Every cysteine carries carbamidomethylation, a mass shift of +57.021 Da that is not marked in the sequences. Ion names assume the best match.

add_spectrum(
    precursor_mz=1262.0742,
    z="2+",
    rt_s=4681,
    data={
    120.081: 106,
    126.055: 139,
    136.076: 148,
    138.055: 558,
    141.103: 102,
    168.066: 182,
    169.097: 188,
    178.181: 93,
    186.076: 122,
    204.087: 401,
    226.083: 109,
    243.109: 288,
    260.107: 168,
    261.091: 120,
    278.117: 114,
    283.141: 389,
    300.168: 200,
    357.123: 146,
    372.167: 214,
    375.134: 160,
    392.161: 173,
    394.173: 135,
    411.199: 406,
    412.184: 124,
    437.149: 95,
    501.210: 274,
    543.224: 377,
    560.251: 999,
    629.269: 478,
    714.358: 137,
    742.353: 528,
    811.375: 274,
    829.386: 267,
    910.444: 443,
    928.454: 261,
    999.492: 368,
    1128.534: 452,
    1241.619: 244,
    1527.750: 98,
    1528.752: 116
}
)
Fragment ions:
immonium F	120.081
immonium Y	136.076
internal PA-CO	141.103
internal PA	169.097
internal NQ	243.109
y2-H2O	260.107
y2-NH3	261.091
y2	278.117
internal PAN	283.141
b3	372.167
y3-NH3	375.134
y3	392.161
internal PANQ	411.199
internal EPAN	412.184
internal CFE	437.149
b4	501.210
y5-NH3	543.224
y5	560.251
b5	629.269
a6	714.358
b6	742.353
b7-H2O	811.375
b7	829.386
b8-H2O	910.444
b8	928.454
b9	999.492
b10	1128.534
b11	1241.619
b14	1527.750
b14 M+1	1528.752
Plausible peptides:
- AYHEQLSVAEITNACFEPANQM (prob. 0.99)
Mods: only the fixed ones; Formula: C108H163N29O37S2; Error: +5.2 ppm; Share of listed intensity explained: 80%; Bonds covered: 13 of 21; Observed mass: 2522.134 Da; Peptide ends: one end was not made by the enzyme; Order taken from the database: A1-H3, T12-A14, C15-E17, P18-A19, Q21-M22

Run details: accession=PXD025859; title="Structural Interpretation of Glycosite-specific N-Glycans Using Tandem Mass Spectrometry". The sample: organism: Mus musculus; material: brain; treatment: hexosaminidase. The protein sample was treated with trypsin for digestion. Spectra from Orbitrap Fusion Lumos, fragmentation method HCD.